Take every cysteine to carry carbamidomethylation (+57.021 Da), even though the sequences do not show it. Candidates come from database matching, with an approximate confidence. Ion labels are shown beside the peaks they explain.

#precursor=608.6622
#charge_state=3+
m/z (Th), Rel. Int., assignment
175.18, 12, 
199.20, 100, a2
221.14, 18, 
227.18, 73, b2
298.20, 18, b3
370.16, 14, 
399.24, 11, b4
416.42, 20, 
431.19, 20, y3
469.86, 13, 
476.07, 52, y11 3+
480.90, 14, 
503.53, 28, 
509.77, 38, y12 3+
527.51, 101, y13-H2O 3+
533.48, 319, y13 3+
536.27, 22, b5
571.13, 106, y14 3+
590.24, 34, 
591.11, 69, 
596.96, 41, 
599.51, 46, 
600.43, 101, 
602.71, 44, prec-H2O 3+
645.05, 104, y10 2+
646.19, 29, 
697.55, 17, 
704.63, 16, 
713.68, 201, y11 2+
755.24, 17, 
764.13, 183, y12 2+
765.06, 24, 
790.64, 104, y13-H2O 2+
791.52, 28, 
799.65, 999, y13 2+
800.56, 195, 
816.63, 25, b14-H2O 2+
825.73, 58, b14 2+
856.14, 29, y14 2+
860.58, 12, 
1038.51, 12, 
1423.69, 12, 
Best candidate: LIATHTNLERDEQKR - 99%
Elemental formula: C76H130N26O26
Calculated monoisotopic mass: 1822.9650 Da
Matched intensity: 77%
Bond coverage: 7 of 14
Protein: Transcription regulatory protein SNF2 (SNF2, P22082)
Residues: 633-647
Organism: Saccharomyces cerevisiae
Observed mass: 1822.965 Da
Order not fixed by the main ion series: T6-E12, Q13-K14

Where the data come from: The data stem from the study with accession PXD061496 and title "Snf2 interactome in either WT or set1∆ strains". Derived from Saccharomyces cerevisiae. Experimental condition: material: Snf2-GFP affinity purification; extract: GFP nanobody pull-down, in-gel trypsin digest. For digestion, trypsin was used. The instrument used was Orbitrap Fusion. MS2 resolution: low (0.5 m/z tolerance).